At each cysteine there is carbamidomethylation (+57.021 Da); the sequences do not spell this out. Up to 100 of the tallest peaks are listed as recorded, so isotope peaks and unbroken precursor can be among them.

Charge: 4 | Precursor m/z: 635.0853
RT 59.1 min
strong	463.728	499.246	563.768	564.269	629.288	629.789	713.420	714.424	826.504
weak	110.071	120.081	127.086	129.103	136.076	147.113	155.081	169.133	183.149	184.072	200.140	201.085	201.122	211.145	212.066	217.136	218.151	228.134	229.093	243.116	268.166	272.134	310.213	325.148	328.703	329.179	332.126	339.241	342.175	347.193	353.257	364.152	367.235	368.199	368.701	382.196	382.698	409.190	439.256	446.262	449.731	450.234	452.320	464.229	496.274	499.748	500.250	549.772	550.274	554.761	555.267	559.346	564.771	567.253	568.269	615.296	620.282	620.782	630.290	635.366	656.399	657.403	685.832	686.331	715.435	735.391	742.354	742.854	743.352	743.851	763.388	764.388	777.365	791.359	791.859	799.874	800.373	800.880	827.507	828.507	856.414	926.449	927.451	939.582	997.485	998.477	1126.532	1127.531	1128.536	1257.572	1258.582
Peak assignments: imm. H = 110.07, int GP-CO = 127.09, y1-H2O = 129.10, imm. Y = 136.08, y1 = 147.11, int GP = 155.08, int PL-CO = 183.15, y2-H2O = 200.14, int AE = 201.09, y2-NH3 = 201.12, int PL = 211.15, y2 = 218.15, int IN = 228.13, int NN = 229.09, int LGP = 268.17, b2 = 272.13, int PLV = 310.21, y6 2+ = 328.70, y3-H2O = 329.18, int AEM = 332.13, int INN = 342.18, y3 = 347.19, int YAE = 364.15, int GPLV = 367.24, b7 2+ = 382.20, b7 2+ M+1 = 382.70, b3 = 409.19, int PLVE = 439.26, y4 = 446.26, b8 2+ = 463.73, b8 2+ M+1 = 464.23, b9 2+ = 499.25, b9 2+ M+1 = 499.75, b9 2+ M+2 = 500.25, b10-H2O 2+ = 554.76, b10-H2O 2+ M+1 = 555.27, y5 = 559.35, b10 2+ = 563.77, b10 2+ M+1 = 564.27, b10 2+ M+2 = 564.77, b11-H2O 2+ = 620.28, b11-H2O 2+ M+1 = 620.78, b11 2+ = 629.29, b11 2+ M+1 = 629.79, b11 2+ M+2 = 630.29, y6 = 656.40, y6 M+1 = 657.40, b12 2+ = 685.83, b12 2+ M+1 = 686.33, y7 = 713.42, y7 M+1 = 714.42, a7 = 735.39, b13 2+ = 742.85, b13 2+ M+1 = 743.35, b13 2+ M+2 = 743.85, b7 = 763.39, b7 M+1 = 764.39, b14-NH3 2+ = 791.36, b14-NH3 2+ M+1 = 791.86, b14 2+ = 799.87, b14 2+ M+1 = 800.37, b14 2+ M+2 = 800.88, y8 = 826.50, y8 M+1 = 827.51, y8 M+2 = 828.51, b15 2+ = 856.41, b8 = 926.45, b8 M+1 = 927.45, y9 = 939.58, b9 = 997.49, b10 = 1126.53, b10 M+1 = 1127.53, b10 M+2 = 1128.54, b11 = 1257.57, b11 M+1 = 1258.58
Possible peptides: {"DRHTGPVYAEMINNLLGPLVEAK": 0.99}
Mods: none
Chemical formula: C112H181N31O34S
Order taken from the database: D1-R2, T4-V7

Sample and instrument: Sample conditions: run type: standard. Note that fragmentation was by HCD. Sample: chemically synthesised peptides.